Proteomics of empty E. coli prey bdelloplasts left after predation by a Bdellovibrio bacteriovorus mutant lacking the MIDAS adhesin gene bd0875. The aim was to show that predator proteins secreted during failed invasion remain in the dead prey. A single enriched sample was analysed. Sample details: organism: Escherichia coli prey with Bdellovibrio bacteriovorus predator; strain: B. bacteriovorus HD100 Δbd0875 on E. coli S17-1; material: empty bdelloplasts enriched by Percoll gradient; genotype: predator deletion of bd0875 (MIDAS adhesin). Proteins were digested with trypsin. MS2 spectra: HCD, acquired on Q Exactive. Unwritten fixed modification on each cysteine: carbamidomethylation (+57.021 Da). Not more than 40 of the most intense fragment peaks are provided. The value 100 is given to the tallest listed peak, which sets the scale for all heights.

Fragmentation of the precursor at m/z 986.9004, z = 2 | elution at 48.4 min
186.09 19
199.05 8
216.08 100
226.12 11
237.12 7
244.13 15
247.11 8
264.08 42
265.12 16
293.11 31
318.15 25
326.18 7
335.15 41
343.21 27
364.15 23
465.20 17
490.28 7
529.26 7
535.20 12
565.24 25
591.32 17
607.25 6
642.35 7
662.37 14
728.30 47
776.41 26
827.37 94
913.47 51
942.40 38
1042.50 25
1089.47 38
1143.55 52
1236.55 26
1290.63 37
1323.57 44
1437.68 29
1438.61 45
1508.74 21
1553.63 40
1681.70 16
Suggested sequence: CMKDDSFFDVYTECR, very strong, 99%
Mods: only the fixed ones | Chemical formula: C83H121N21O29S3 | Error: +3.1 ppm | Share of listed intensity explained: 49% | Bonds covered: 11 of 14 | Precursor neutral mass: 1971.786 Da | Cleavage: one end was not made by the enzyme
Labelled peaks:
186.09 19 ?
199.05 8 ?
216.08 100 ?
226.12 11 ?
237.12 7 int. YT-CO
244.13 15 int. KD
247.11 8 int. YT-H2O
264.08 42 a2
265.12 16 int. YT
293.11 31 ?
318.15 25 ?
326.18 7 ?
335.15 41 y2
343.21 27 ?
364.15 23 ?
465.20 17 ?
490.28 7 ?
529.26 7 ?
535.20 12 b4
565.24 25 y4
591.32 17 ?
607.25 6 ?
642.35 7 ?
662.37 14 ?
728.30 47 y5
776.41 26 ?
827.37 94 y6
913.47 51 ?
942.40 38 y7
1042.50 25 ?
1089.47 38 y8
1143.55 52 ?
1236.55 26 y9
1290.63 37 ?
1323.57 44 y10
1437.68 29 ?
1438.61 45 y11
1508.74 21 ?
1553.63 40 y12
1681.70 16 y13